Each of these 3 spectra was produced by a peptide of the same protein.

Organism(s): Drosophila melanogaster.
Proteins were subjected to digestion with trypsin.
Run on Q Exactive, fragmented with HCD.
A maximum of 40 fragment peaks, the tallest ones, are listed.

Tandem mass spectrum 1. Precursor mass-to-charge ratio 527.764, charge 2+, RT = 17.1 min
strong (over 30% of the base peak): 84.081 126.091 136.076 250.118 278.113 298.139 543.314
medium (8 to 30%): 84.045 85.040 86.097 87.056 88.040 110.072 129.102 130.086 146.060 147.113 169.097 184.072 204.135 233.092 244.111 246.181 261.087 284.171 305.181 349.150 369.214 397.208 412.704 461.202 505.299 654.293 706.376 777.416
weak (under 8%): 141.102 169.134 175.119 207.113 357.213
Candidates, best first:
  NYAYPAEVK, 99%
Fragment ions:
84.05  E-H2O immonium
84.08  K-NH3 immonium
87.06  a1
129.10  y1-H2O
130.09  y1-NH3
136.08  Y immonium
141.10  int(PA-CO)
147.11  y1
169.10  int(PA)
246.18  y2
250.12  a2
261.09  b2-NH3
278.11  b2
298.14  int(PAE)
349.15  b3
357.21  y3-H2O
397.21  int(PAEV)
461.20  int(YPAE)
543.31  y5
706.38  y6
777.42  y7

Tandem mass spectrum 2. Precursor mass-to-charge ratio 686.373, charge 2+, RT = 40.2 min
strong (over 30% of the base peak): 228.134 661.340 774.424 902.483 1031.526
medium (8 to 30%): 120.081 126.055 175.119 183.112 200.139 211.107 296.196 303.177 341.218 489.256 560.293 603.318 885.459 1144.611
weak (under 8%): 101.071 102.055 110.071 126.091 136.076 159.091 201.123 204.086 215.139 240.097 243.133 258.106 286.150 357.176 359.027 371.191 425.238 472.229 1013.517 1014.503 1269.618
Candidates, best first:
  LNIEQLTAWQR, 99%
Fragment ions:
101.07  Q immonium
102.06  E immonium
159.09  W immonium
175.12  y1
200.14  a2
211.11  b2-NH3
215.14  int(LT)
228.13  b2
240.10  int(EQ-H2O)
243.13  int(IE)
258.11  int(EQ)
286.15  y2-NH3
303.18  y2
341.22  b3
357.18  int(NIE)
371.19  int(IEQ)
472.23  y3-NH3
489.26  y3
560.29  y4
661.34  y5
774.42  y6
885.46  y7-NH3
902.48  y7
1013.52  y8-H2O
1014.50  y8-NH3
1031.53  y8
1144.61  y9

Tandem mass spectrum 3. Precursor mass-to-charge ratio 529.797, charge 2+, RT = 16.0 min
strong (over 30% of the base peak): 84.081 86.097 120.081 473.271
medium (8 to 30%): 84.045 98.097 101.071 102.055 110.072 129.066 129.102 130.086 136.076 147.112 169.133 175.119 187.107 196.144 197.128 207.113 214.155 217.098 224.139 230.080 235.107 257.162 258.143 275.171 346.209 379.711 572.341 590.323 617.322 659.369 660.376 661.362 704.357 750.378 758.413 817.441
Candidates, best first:
  QLLSAAEAQK, 99%
Fragment ions:
84.05  E-H2O immonium
84.08  K-NH3 immonium
86.10  L/I immonium
101.07  a1
102.06  E immonium
129.10  y1-H2O
130.09  y1-NH3
147.11  y1
214.16  a2
224.14  b2-H2O
257.16  y2-H2O
258.14  y2-NH3
275.17  y2
346.21  y3
617.32  y6
704.36  y7
817.44  y8

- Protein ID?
  Tiggrin (Tig, Q9VMD9).